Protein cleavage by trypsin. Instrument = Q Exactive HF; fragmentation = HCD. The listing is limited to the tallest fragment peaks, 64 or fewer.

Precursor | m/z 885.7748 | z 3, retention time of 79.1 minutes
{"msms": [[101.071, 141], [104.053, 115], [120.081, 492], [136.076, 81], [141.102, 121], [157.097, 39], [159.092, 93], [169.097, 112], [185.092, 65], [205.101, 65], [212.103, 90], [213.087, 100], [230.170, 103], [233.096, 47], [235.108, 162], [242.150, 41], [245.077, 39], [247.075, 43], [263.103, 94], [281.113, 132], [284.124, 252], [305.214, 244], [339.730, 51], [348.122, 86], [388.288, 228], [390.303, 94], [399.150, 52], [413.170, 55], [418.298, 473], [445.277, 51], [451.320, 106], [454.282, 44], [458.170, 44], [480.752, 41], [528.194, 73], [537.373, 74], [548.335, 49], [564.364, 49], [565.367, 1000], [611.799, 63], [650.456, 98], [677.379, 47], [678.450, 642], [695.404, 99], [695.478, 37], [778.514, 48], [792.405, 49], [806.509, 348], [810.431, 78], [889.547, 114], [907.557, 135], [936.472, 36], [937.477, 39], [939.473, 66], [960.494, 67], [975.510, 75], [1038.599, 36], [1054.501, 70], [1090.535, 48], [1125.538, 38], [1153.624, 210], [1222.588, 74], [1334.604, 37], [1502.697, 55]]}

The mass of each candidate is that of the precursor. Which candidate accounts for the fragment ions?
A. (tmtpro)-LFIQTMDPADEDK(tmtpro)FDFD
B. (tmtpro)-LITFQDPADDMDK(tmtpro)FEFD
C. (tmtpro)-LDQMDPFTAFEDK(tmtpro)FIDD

Answer: A
The counts of b and y ions that match are 12 for A, 3 for B and 1 for C.

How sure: 99%
Annotated peaks:
101.07  imm Q
104.05  imm M
120.08  imm F
141.10  PA-28 internal
169.10  PA internal
185.09  DP-28 internal
205.10  TM-28 internal
213.09  DP internal
233.10  TM internal
242.15  IQ internal
245.08  DE internal
247.08  MD internal
263.10  y2-18
281.11  y2
284.12  DPA internal
305.21  cleaved tag
348.12  TMD internal
390.30  a1
399.15  DPAD internal
413.17  PADE internal
418.30  b1
528.19  PADED internal
537.37  a2
548.34  DK(tmtpro) internal
565.37  b2
650.46  a3
677.38  EDK(tmtpro) internal
678.45  b3
695.40  DK(tmtpro)F internal
778.51  a4
792.41  DEDK(tmtpro) internal
806.51  b4
810.43  DK(tmtpro)FD internal
889.55  b5-18
907.56  b5
960.49  PADEDK(tmtpro) internal
975.51  y5
1038.60  b6
1090.54  y6
1153.62  b7
1334.60  y8
1502.70  y10